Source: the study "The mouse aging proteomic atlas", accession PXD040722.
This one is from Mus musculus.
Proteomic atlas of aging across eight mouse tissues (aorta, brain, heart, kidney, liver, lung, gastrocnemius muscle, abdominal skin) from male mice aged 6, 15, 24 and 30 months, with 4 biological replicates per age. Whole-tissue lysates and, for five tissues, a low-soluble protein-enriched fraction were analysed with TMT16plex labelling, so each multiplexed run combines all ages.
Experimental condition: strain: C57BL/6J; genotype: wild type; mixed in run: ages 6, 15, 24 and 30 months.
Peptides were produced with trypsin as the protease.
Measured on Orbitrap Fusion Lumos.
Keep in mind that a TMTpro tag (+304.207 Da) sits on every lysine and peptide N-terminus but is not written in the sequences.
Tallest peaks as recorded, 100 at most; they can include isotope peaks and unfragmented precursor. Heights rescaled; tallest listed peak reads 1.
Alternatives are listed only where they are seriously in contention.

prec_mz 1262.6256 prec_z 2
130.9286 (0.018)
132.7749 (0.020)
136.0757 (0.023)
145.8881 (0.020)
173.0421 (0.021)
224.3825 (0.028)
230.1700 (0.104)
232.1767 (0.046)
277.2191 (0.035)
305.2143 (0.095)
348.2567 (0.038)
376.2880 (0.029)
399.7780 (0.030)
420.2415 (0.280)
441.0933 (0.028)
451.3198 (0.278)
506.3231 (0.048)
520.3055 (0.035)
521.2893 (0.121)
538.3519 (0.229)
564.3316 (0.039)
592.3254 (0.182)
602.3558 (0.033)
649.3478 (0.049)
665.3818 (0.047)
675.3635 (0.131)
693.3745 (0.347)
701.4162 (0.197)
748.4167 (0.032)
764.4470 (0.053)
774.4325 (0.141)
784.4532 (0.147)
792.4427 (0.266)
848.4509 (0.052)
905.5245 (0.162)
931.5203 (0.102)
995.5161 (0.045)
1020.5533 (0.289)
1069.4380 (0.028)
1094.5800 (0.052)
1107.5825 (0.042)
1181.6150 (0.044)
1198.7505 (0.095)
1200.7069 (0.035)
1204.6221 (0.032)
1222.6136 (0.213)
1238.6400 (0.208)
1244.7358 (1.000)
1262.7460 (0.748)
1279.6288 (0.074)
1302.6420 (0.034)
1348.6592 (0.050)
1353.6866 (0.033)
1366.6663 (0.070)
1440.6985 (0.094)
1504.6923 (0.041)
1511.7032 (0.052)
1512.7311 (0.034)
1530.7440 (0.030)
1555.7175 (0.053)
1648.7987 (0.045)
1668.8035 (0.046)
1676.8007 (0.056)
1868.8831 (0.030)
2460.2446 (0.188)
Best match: N[+0.9840]TATVLDSDGSYFM[+15.9949]YSK
Assignment confidence: confident
Close rivals: none
Modifications: deamidation on N1 and oxidation on M14
Formula: C99[13C]14H172N20[15N]4O38S
Matched intensity: 60%
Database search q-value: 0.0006
Neutral mass: 2523.237 Da
Marked peaks: 693.3745 is b4, 1020.5533 is b7, 420.2415 is b1, 451.3198 is y1, 792.4427 is b5, 538.3519 is y2, 1222.6136 is b9, 1238.6400 is y8-CH4SO, 701.4162 is y3, 592.3254 is b3, 905.5245 is b6, 784.4532 is y4-CH4SO, 774.4325 is b5-H2O, 675.3635 is b4-H2O, 521.2893 is b2, 931.5203 is y5-CH4SO, 305.2143 is tag ion, 1440.6985 is y10-CH4SO, 1279.6288 is b10, 1366.6663 is b11, 1676.8007 is b13, 1555.7175 is y11-CH4SO, 764.4470 is a5, 848.4509 is y4, 1094.5800 is y6-CH4SO, 1348.6592 is b11-H2O, 665.3818 is a4, 1668.8035 is y12-CH4SO, 995.5161 is y5, 1648.7987 is a13, 1181.6150 is y7-CH4SO, 1107.5825 is b8, 1504.6923 is y10, 564.3316 is a3, 1302.6420 is y8, 136.0757 is Imm-Y